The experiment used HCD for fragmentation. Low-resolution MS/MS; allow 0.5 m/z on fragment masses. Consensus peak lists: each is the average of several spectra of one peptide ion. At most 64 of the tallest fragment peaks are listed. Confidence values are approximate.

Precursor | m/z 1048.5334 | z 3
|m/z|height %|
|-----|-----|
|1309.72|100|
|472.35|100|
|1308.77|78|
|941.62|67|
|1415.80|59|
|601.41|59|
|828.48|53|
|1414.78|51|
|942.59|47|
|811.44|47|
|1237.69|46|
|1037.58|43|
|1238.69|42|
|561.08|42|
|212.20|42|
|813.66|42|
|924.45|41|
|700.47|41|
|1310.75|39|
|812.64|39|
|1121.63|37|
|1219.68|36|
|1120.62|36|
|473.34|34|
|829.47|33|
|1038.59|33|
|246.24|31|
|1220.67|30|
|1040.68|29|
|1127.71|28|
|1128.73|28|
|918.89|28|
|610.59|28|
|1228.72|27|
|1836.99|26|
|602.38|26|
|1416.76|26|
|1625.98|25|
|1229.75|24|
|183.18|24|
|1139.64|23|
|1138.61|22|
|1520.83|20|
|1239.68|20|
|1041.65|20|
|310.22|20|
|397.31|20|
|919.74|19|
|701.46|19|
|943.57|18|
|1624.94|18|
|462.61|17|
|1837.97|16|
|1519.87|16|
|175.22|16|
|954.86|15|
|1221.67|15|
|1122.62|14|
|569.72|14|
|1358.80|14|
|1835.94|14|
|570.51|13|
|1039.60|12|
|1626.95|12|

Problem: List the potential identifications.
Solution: HGDPTSSELLTVAPNPIGETSVIQVEPEAR
ID confidence: confident, 99%
Runners-up: none close

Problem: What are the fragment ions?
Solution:
| m/z | ion |
|---|---|
| 175.22 | y1 |
| 246.24 | y2 |
| 310.22 | b3 |
| 472.35 | y4 |
| 473.34 | y4 M+1 |
| 569.72 | b11++ |
| 601.41 | y5 |
| 602.38 | y5 M+1 |
| 610.59 | b12-H2O++ |
| 700.47 | y6 |
| 701.46 | y6 M+1 |
| 811.44 | b8 |
| 828.48 | y7 |
| 829.47 | y7 M+1 |
| 918.89 | y17++ |
| 924.45 | b9 |
| 941.62 | y8 |
| 942.59 | y8 M+1 |
| 1037.58 | b10 |
| 1038.59 | b10 M+1 |
| 1040.68 | y9 |
| 1041.65 | y9 M+1 |
| 1120.62 | b11-H2O |
| 1127.71 | y10 |
| 1138.61 | b11 |
| 1219.68 | b12-H2O |
| 1220.67 | b12-H2O M+1 |
| 1228.72 | y11 |
| 1229.75 | y11 M+1 |
| 1237.69 | b12 |
| 1238.69 | b12 M+1 |
| 1308.77 | b13 |
| 1414.78 | y13 |
| 1519.87 | b15 |
| 1624.94 | y15 |
| 1835.94 | y17 |

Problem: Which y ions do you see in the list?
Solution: y1, y2, y4, y5, y6, y7, y8, y9, y10, y11, y13, y15 and y17.

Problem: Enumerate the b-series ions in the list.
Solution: b3, b8, b9, b10, b11, b12, b13 and b15.